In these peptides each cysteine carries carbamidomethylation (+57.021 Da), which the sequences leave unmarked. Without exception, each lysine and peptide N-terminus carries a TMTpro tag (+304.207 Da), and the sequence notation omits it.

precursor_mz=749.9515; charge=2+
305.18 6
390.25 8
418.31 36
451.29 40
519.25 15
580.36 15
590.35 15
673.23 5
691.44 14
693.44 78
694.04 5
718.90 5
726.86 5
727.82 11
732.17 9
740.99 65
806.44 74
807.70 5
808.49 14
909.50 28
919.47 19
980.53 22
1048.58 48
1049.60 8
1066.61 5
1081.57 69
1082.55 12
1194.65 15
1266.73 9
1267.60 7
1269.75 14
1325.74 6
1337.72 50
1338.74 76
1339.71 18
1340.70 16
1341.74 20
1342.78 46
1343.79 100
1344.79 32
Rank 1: LTATDLEK (0.99)
Modifications: only the fixed ones
Molecular formula: C54[13C]14H117N11[15N]4O21
Monoisotopic mass: 1497.8900 Da
Mass error: -1.0 ppm
Bonds covered: 7 of 7
Protein match: Acetylglutamate kinase (argB, A0A291Q448)
Location: 235-242
Species: Streptomyces formicae
Neutral mass: 1497.888 Da
Order taken from the database: none
Matched peaks:
y1 451.29
y2 580.36
y3 693.44
y4 808.49
y5 909.50
y6 980.53
y7 1081.57
b1 418.31
b2 519.25
b3 590.35
b4 691.44
b5 806.44
b6 919.47
b7 1048.58
a1 390.25
precursor-H2O++ 740.99
b7 13C 1049.60
y7 13C 1082.55

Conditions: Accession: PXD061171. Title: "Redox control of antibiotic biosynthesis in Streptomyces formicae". The sample material stems from Streptomyces formicae. Experimental condition: material: whole-cell biomass; medium: SFM agar; time: 5 days growth. Digestion was done with trypsin. Instrument and fragmentation method: Orbitrap Eclipse, CID. The fragment scans are low resolution (about ±0.5 m/z).